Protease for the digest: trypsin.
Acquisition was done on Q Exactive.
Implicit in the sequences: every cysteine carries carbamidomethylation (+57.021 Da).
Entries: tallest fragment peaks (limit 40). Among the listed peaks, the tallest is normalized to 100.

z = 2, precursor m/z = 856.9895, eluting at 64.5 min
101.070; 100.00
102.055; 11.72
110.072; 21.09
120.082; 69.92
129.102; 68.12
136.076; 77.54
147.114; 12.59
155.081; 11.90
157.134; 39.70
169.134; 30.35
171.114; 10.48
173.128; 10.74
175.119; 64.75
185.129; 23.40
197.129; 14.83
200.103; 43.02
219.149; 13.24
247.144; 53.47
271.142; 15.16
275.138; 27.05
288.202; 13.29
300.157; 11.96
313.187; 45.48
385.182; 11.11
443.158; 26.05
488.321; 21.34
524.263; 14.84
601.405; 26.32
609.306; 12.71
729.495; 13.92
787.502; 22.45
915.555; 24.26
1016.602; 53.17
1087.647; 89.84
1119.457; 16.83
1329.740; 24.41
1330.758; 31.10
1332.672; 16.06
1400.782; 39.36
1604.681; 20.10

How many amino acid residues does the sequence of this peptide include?
Peptide length = 16 residues.

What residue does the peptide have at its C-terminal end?
Arginine (R).

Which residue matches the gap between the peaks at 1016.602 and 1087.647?
Delta = 71.045; match: alanine (A) (residue mass 71.037).

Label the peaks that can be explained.
101.07 Imm-Q; 157.13 a2; 175.12 y1; 185.13 b2; 271.14 AQA internal; 288.20 y2; 313.19 b3; 385.18 AQAN internal; 488.32 y4; 601.41 y5; 609.31 b6-NH3; 787.50 y7; 915.56 y8; 1016.60 y9; 1087.65 y10; 1329.74 y12; 1400.78 y13

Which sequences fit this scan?
LAQANQATQSVLSLLR
How sure: very strong, 99%

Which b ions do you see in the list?
b2 and b3.